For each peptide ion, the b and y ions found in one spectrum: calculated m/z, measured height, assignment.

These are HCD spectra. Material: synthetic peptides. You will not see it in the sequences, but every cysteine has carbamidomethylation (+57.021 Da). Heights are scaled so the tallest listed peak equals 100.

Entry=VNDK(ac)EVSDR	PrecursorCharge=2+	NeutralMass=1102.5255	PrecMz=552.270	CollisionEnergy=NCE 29
#,m/z,Height %,ion
1,175.119,16,y1
2,214.119,33,b2
3,290.146,6,y2
4,329.146,13,b3
5,377.178,49,y3
6,388.201,8,y6++
7,445.714,11,y7++
8,476.246,48,y4
9,499.251,6,b4
10,502.736,30,y8++
11,605.289,66,y5
12,628.294,8,b5
13,727.362,2,b6
14,775.394,37,y6
15,890.421,100,y7
16,1004.464,38,y8

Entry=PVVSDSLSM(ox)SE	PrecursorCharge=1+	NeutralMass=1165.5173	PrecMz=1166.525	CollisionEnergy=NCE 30
#,m/z,Height %,ion
1,197.128,100,b2
2,296.197,100,b3
3,382.128,58,y3
4,469.160,49,y4
5,498.256,71,b5
6,585.288,99,b6
7,698.372,57,b7
8,785.404,54,b8

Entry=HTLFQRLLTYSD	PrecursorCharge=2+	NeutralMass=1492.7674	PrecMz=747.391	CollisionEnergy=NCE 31
#,m/z,Height %,ion
1,134.045,4,y1
2,221.077,24,y2
3,239.114,100,b2
4,352.198,9,b3
5,384.140,11,y3
6,392.217,6,b6++
7,448.759,9,b7++
8,485.188,6,y4
9,499.266,6,b4
10,505.301,24,b8++
11,555.825,39,b9++
12,627.325,4,b5
13,637.356,19,b10++
14,680.872,24,b11++
15,783.426,6,b6
16,867.457,9,y7
17,896.510,6,b7
18,995.516,13,y8
19,1009.594,17,b8
20,1110.642,9,b9
21,1142.584,39,y9
22,1255.668,78,y10
23,1273.705,4,b10
24,1356.716,52,y11

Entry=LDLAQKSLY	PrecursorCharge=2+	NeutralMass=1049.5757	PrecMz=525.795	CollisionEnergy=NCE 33
#,m/z,Height %,ion
1,182.081,87,y1
2,229.118,100,b2
3,295.165,7,y2
4,342.202,29,b3
5,378.716,4,b7++
6,411.740,6,y7++
7,413.239,10,b4
8,510.292,66,y4
9,541.298,11,b5
10,638.351,37,y5
11,669.393,5,b6
12,709.388,71,y6
13,756.425,44,b7
14,822.472,38,y7
15,869.509,13,b8
16,937.499,31,y8

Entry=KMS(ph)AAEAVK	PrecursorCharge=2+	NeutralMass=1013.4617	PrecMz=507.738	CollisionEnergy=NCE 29
#,m/z,Height %,ion
1,147.113,100,y1
2,246.181,27,y2
3,260.143,34,b2
4,317.218,28,y3
5,446.261,11,y4
6,517.298,14,y5
7,569.215,6,b5
8,588.335,30,y6
9,698.258,27,b6
10,755.333,34,y7
11,769.295,53,b7
12,868.363,28,b8
13,886.374,16,y8

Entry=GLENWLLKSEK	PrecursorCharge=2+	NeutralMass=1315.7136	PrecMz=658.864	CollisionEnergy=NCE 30
#,m/z,Height %,ion
1,147.113,14,y1
2,171.113,68,b2
3,276.155,5,y2
4,300.155,42,b3
5,363.187,52,y3
6,452.269,1,y7++
7,491.282,2,y4
8,509.290,16,y8++
9,573.811,10,y9++
10,604.366,1,y5
11,630.353,7,y10++
12,717.451,2,y6
13,903.530,1,y7
14,954.541,9,b8
15,1017.573,100,y8
16,1041.573,2,b9
17,1146.615,38,y9
18,1170.615,1,b10